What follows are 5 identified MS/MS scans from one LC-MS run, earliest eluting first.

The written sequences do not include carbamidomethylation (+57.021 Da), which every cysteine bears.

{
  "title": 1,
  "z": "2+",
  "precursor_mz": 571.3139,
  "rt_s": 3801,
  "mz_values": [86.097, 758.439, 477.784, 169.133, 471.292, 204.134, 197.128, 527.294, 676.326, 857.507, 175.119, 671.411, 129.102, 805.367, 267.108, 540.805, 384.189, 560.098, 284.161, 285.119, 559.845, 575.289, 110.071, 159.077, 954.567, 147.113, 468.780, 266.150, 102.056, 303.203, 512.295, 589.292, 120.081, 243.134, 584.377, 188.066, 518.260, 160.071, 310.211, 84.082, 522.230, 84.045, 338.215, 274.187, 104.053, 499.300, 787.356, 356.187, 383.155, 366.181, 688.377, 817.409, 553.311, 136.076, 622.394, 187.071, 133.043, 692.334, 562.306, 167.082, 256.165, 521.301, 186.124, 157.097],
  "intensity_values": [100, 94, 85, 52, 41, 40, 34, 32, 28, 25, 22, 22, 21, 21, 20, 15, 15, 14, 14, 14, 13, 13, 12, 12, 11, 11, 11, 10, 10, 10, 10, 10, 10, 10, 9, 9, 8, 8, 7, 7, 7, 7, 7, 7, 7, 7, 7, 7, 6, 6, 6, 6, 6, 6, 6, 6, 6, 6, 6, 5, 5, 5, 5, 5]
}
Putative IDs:
1. [Carbamyl]-GSPVSSLPAVGK	99%
Mass error: -0.6 ppm | Residues whose order the peaks leave open: P8-A9
Assignments: 147.113 -> y1 +K; 204.134 -> y2 +G; 303.203 -> y3 +V; 471.292 -> y5 +PA; 584.377 -> y6 +L; 671.411 -> y7 +S; 758.439 -> y8 +S; 857.507 -> y9 +V; 954.567 -> y10 +P; 477.784 -> y10²⁺; 521.301 -> y11²⁺ +S; 188.066 -> b2 +[Carbamyl]-GS; 285.119 -> b3 +P; 384.189 -> b4 +V; 129.102 -> y1-H2O; 186.124 -> y2-H2O; 468.780 -> y10-H2O²⁺; 512.295 -> y11-H2O²⁺; 267.108 -> b3-H2O; 366.181 -> b4-H2O; 160.071 -> a2; 562.306 -> prec-H2O²⁺; 157.097 -> int VG; 169.133 -> int PV-CO; 197.128 -> int PV; 266.150 -> int SPV-H2O; 284.161 -> int SPV; 84.082 -> imm K-NH3; 86.097 -> imm L/I

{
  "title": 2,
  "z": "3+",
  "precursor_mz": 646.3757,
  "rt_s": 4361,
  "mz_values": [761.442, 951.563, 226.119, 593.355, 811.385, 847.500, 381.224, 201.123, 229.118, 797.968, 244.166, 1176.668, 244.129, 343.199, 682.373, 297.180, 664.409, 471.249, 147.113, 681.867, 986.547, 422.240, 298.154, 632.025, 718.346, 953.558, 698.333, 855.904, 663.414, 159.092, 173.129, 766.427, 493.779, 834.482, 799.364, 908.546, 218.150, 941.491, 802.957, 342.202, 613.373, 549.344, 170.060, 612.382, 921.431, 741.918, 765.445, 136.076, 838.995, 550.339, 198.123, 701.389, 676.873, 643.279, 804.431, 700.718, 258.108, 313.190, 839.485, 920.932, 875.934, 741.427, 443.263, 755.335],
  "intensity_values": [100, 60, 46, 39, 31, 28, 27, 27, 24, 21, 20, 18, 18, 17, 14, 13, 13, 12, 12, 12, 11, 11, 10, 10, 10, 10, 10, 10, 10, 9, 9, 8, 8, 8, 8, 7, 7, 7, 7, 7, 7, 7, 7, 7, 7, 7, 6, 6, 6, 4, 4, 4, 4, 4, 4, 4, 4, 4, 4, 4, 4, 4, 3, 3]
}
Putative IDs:
1. [Carbamyl]-SIVIRPLEPQPAPHLAR	90%
Mass error: +2.4 ppm | Residues whose order the peaks leave open: S1-I2, P6-E8, P9-Q10, P11-A12, P13-R17
Assignments: 593.355 -> y5; 297.180 -> y5²⁺; 761.442 -> y7 +PA; 381.224 -> y7²⁺; 986.547 -> y9 +PQ; 493.779 -> y9²⁺; 741.427 -> y13²⁺; 797.968 -> y14²⁺ +I; 847.500 -> y15²⁺ +V; 244.129 -> b2 +[Carbamyl]-SI; 343.199 -> b3 +V; 612.382 -> b5 +IR; 951.563 -> b8 +PLE; 1176.668 -> b10 +PQ; 838.995 -> y15-NH3²⁺; 226.119 -> b2-H2O

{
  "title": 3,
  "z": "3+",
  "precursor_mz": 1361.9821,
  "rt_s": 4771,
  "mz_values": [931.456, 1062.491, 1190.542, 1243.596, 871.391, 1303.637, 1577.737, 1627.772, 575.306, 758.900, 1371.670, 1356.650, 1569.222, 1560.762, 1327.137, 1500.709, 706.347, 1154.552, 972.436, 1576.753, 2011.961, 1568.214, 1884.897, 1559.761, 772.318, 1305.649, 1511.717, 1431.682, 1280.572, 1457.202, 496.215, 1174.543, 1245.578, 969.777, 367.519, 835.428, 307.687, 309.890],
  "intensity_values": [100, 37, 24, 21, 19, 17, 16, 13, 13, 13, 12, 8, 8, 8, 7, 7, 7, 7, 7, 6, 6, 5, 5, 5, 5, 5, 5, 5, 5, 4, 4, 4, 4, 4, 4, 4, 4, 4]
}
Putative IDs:
1. TQHEEFVTSLAQQQQQQQQQQQQLQMPQMEAEVK picked at isotope +1	85%
Residues whose order the peaks leave open: T1-E4, E5-F6, S9-A11, P27-Q28, E30-K34
Assignments: 575.306 -> y5; 706.347 -> y6 +M; 931.456 -> y8 +PQ; 1062.491 -> y9 +M; 1190.542 -> y10 +Q; 1303.637 -> y11 +L; 1431.682 -> y12 +Q; 1559.761 -> y13 +Q; 1356.650 -> y22²⁺; 496.215 -> b4; 772.318 -> b6 +EF; 871.391 -> b7 +V; 972.436 -> b8 +T; 1243.596 -> b11 +SLA; 1371.670 -> b12 +Q; 1627.772 -> b14 +QQ; 2011.961 -> b17 +QQQ; 1576.753 -> b26²⁺; 1154.552 -> b10-H2O; 1568.214 -> b26-NH3²⁺; 1560.762 -> y13 iso1

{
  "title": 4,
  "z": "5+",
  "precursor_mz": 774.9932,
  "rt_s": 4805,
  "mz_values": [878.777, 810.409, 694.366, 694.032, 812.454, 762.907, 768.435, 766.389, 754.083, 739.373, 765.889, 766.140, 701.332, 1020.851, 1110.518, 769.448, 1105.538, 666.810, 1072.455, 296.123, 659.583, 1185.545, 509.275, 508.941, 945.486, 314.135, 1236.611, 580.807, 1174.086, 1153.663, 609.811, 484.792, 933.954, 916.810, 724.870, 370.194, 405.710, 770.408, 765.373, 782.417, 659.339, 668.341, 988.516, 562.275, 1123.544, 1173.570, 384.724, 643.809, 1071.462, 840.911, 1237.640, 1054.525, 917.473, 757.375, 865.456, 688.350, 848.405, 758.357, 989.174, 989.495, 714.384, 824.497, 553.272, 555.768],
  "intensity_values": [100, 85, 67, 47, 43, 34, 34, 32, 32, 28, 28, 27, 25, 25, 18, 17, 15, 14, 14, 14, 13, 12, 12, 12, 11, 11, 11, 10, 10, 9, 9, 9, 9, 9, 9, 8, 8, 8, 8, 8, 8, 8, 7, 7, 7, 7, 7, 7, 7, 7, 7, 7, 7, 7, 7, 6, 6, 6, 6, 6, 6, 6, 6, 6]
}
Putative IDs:
1. DRLPDAAAPESLPGQGRELGEGEPPAPAHWPPLSAGAR picked at isotope +1	90%
Residues whose order the peaks leave open: D1-A6, P13-E23, P25-W30, P31-R38
Assignments: 768.435 -> y8; 384.724 -> y8²⁺; 714.384 -> y14²⁺; 762.907 -> y15²⁺ +P; 508.941 -> y15³⁺; 878.777 -> y26³⁺; 945.486 -> y28³⁺ +SL; 988.516 -> y29³⁺ +E; 1020.851 -> y30³⁺ +P; 668.341 -> b6; 739.373 -> b7 +A; 370.194 -> b7²⁺; 810.409 -> b8 +A; 405.710 -> b8²⁺; 1123.544 -> b11 +PES; 562.275 -> b11²⁺; 1236.611 -> b12 +L; 1173.570 -> b23²⁺; 1105.538 -> b11-H2O; 553.272 -> b11-H2O²⁺; 609.811 -> b12-H2O²⁺; 782.417 -> a8; 296.123 -> int PES-H2O; 314.135 -> int PES; 509.275 -> y15³⁺ iso1

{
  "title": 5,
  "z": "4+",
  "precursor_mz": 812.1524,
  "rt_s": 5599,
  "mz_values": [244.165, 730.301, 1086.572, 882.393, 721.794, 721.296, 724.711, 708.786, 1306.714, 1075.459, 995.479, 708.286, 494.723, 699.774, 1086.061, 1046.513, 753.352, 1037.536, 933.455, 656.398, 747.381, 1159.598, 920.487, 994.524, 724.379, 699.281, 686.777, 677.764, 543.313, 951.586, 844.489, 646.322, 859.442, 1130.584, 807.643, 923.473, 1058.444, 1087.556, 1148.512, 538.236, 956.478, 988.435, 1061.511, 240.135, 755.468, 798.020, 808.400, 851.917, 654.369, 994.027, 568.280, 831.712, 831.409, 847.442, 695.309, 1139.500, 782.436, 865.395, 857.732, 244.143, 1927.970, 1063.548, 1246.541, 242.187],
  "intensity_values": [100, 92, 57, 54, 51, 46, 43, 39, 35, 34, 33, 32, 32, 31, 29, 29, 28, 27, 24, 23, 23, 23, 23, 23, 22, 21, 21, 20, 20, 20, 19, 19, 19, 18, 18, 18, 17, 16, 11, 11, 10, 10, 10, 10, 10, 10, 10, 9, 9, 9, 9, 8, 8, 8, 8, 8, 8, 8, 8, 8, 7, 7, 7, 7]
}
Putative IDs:
1. [Carbamyl]-RKLDDDSDSPSFFEEKPEEPVVLALDPK	90%
Mass error: +0.9 ppm | Residues whose order the peaks leave open: R1-D8, F13-E14, E15-K16, P17-E19, A24-D26, P27-K28
Assignments: 244.165 -> y2 +PK; 543.313 -> y5 +ALD; 656.398 -> y6 +L; 755.468 -> y7 +V; 951.586 -> y9 +PV; 1306.714 -> y12 +PEE; 782.436 -> y14²⁺ +EK; 920.487 -> y16²⁺ +FE; 994.027 -> y17²⁺ +F; 1037.536 -> y18²⁺ +S; 1086.061 -> y19²⁺ +P; 724.379 -> y19³⁺; 988.435 -> b8; 494.723 -> b8²⁺; 1075.459 -> b9 +S; 538.236 -> b9²⁺; 798.020 -> b20³⁺; 1058.444 -> b9-NH3; 695.309 -> b12-NH3²⁺; 1139.500 -> b19-NH3²⁺; 807.643 -> prec-H2O⁴⁺; 724.711 -> y19³⁺ iso1

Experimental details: Origin (species): Homo sapiens. Sample conditions: strain: U2OS; treatment: hydroxyurea; time: 24 h; extract: His10-SUMO-2 conjugate purification (denaturing). The proteins were cleaved with trypsin. Peptides were fragmented with HCD.